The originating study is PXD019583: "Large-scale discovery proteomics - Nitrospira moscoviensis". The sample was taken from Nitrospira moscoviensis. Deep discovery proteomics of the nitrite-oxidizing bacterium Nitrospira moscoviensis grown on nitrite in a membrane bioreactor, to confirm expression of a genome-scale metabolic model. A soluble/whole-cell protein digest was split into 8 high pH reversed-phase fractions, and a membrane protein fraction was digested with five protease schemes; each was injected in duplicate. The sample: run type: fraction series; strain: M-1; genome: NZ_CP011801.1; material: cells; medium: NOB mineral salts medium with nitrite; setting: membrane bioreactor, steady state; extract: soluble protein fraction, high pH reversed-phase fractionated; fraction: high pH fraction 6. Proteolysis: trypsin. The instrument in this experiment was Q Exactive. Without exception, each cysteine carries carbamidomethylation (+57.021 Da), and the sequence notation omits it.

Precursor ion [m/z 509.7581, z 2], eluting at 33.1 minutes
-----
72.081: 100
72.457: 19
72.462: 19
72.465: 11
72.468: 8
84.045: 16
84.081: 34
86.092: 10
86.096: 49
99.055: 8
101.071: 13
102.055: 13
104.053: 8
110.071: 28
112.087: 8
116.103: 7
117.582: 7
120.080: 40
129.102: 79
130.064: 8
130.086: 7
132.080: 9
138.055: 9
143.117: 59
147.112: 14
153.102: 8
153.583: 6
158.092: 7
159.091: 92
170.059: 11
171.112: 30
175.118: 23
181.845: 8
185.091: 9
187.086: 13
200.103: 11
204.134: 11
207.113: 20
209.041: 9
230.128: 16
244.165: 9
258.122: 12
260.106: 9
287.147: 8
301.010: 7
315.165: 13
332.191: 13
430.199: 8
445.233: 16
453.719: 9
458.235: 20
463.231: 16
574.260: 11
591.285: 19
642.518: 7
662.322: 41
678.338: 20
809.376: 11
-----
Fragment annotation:
* 147.112 = y1+
* 204.134 = y2+
* 332.191 = y3+
* 463.231 = y4+
* 591.285 = y5+
* 662.322 = y6+
* 171.112 = b2+
* 129.102 = y1-H2O+
* 130.086 = y1-NH3+
* 315.165 = y3-NH3+
* 574.260 = y5-NH3+
* 153.102 = b2-H2O+
* 143.117 = a2+
* 72.081 = imm(V)
* 84.045 = imm(Q-NH3)
* 84.081 = imm(K-NH3)
* 101.071 = imm(Q)
* 104.053 = imm(M)
* 159.091 = imm(W)
First choice: VAWAQMQGK
Chance of being right: 0.99
Modified residues: none; Monoisotopic mass: 1017.5066 Da; Cleavages seen: 7 of 8; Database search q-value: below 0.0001; Precursor neutral mass: 1017.502 Da